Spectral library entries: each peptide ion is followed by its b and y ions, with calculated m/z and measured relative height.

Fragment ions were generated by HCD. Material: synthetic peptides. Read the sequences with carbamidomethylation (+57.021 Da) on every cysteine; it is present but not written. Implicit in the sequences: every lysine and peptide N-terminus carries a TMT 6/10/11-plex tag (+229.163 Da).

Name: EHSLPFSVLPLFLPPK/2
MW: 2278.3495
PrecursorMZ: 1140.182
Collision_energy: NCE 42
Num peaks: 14
359.213 44 b1
376.276 100 y1
473.328 57 y2
496.272 42 b2
570.381 90 y3
583.304 81 b3
620.350 2 b9²⁺
683.465 6 y4
696.388 74 b4
793.441 4 b5
940.509 9 b6
1027.541 11 b7
1126.609 6 b8
1239.693 7 b9

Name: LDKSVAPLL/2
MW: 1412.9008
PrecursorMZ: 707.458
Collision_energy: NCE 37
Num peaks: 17
245.186 8 y2
342.239 19 y3
343.254 9 b1
413.276 4 y4
451.789 24 b4²⁺
458.281 19 b2
501.323 61 b5²⁺
536.334 2 y8²⁺
536.842 100 b6²⁺
585.368 23 b7²⁺
641.910 27 b8²⁺
815.539 3 b3
902.571 8 b4
956.634 4 y7
1001.640 13 b5
1071.661 2 y8
1072.677 16 b6

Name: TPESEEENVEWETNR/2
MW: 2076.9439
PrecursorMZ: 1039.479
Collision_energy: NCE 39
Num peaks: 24
175.119 28 y1
289.162 9 y2
331.218 100 b1
390.210 33 y3
519.252 10 y4
557.313 19 b3
644.345 8 b4
705.331 48 y5
773.388 15 b5
834.374 13 y6
902.430 13 b6
933.442 7 y7
1031.473 16 b7
1047.485 17 y8
1145.516 17 b8
1176.528 13 y9
1244.584 7 b9
1305.571 10 y10
1373.627 10 b10
1434.613 4 y11
1521.645 12 y12
1650.688 3 y13
1747.741 23 y14
1903.839 1 b14

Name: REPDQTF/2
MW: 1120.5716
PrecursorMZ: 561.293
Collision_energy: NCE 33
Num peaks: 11
166.086 8 y1
267.134 9 y2
364.200 100 b4²⁺
386.271 4 b1
395.193 2 y3
428.230 15 b5²⁺
478.754 16 b6²⁺
515.314 6 b2
607.272 5 y5
727.394 10 b4
855.452 4 b5

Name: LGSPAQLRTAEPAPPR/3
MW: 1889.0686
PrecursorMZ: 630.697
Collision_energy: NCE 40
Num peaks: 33
175.119 30 y1
269.161 4 y5²⁺
272.172 10 y2
343.254 17 b1
369.224 33 y3
400.276 10 b2
440.262 6 y4
487.308 40 b3
497.775 2 y9²⁺
526.824 9 b8²⁺
537.314 100 y5
554.317 3 y10²⁺
577.348 6 b9²⁺
612.867 10 b10²⁺
618.346 1 y11²⁺
653.865 2 y12²⁺
655.398 32 b5
666.357 8 y6
677.388 78 b11²⁺
702.391 11 y13²⁺
725.914 30 b12²⁺
737.394 17 y7
745.907 4 y14²⁺
761.433 51 b13²⁺
774.418 21 y15²⁺
783.456 29 b6
809.959 2 b14²⁺
838.442 29 y8
858.486 10 b15²⁺
896.540 7 b7
994.543 1 y9
1353.769 3 b11
1521.859 1 b13